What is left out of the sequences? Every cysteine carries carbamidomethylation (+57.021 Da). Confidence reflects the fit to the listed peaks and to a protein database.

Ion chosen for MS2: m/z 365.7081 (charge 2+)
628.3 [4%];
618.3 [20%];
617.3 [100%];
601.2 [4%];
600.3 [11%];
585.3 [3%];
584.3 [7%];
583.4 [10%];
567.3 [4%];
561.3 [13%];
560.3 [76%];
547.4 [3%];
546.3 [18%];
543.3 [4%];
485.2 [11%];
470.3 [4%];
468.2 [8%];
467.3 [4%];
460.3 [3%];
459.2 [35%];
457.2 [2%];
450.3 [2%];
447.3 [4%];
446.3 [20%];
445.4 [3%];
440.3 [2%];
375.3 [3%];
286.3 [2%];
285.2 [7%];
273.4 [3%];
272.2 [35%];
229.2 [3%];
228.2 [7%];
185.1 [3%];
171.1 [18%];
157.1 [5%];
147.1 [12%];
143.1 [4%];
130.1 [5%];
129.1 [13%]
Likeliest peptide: LGNAEVK (0.99)
Modifications: none | Chemical formula: C31H55N9O11 | Precursor error: -0.6 ppm | Explained intensity: 72% | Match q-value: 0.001 | Source protein: DNA gyrase subunit B (gyrB, Q6MRR8) | Species: Bdellovibrio bacteriovorus
Peak identities: y1-H2O (129.1), a2 (143.1), y1 (147.1), b2 (171.1), y2-H2O (228.2), b3 (285.2), y3 (375.3), y4 (446.3), y4 M+1 (447.3), a5 (457.2), b5-H2O (467.3), b5-NH3 (468.2), b5 (485.2), y5-NH3 (543.3), y5 (560.3), y5 M+1 (561.3), b6-NH3 (567.3), b6 (584.3), b6 M+1 (585.3), y6-NH3 (600.3), y6-NH3 M+1 (601.2), y6 (617.3), y6 M+1 (618.3)

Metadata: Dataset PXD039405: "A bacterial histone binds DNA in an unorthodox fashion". The study tests whether the histone-fold protein Bd0055 is an abundant chromatin component in the predatory bacterium Bdellovibrio bacteriovorus. Label-free proteomics was done on whole cell extracts of attack-phase cells and on sucrose-gradient fractions (soluble top fraction versus nucleoid fraction) to measure protein abundance and nucleoid enrichment. This deposit holds whole cell extract runs and top-fraction runs, each in duplicate. Recorded for this sample: organism: Bdellovibrio bacteriovorus; material: cells; extract: sucrose gradient top fraction (soluble cytosolic proteins); method: LTQ Orbitrap Velos, CID, 120 min stepped gradient. The protease used was trypsin. The technique used to fragment the peptides was CID. MS2 resolution: low (0.5 m/z tolerance).